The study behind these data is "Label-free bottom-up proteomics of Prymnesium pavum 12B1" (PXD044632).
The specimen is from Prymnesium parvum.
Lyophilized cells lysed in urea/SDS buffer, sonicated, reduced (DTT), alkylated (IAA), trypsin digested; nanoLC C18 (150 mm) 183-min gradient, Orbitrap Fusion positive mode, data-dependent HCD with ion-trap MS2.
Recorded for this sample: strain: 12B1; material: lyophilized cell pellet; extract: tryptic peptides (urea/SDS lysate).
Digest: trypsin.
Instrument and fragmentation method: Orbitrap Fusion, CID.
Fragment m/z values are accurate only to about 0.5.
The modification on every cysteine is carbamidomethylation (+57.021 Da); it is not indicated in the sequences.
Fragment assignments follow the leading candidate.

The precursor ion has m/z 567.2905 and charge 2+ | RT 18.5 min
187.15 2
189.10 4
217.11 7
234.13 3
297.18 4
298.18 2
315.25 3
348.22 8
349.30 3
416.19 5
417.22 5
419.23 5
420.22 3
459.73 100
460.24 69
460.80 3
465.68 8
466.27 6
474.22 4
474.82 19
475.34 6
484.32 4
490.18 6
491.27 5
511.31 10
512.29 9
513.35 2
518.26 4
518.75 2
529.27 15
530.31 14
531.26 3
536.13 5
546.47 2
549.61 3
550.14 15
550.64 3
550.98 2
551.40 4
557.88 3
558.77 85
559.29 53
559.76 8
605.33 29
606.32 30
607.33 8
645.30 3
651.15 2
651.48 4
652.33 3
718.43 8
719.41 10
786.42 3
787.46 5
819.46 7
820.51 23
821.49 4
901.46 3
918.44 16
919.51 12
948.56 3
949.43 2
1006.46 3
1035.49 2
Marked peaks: 234.13 y2 +SK, 348.22 y3 +N, 419.23 y4 +A, 605.33 y6 +DA, 718.43 y7 +I, 819.46 y8 +T, 187.15 b2 +VS, 315.25 b3 +Q, 416.19 b4 +T, 529.27 b5 +I, 786.42 b8 +DAA, 217.11 y2-NH3, 297.18 b3-H2O, 511.31 b5-H2O
Suggested sequence: VSQTIDAANSK [99%]
Theoretical neutral mass: 1132.5724 Da
Matched intensity: 15%
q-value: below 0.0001
Protein's organism: Prymnesium parvum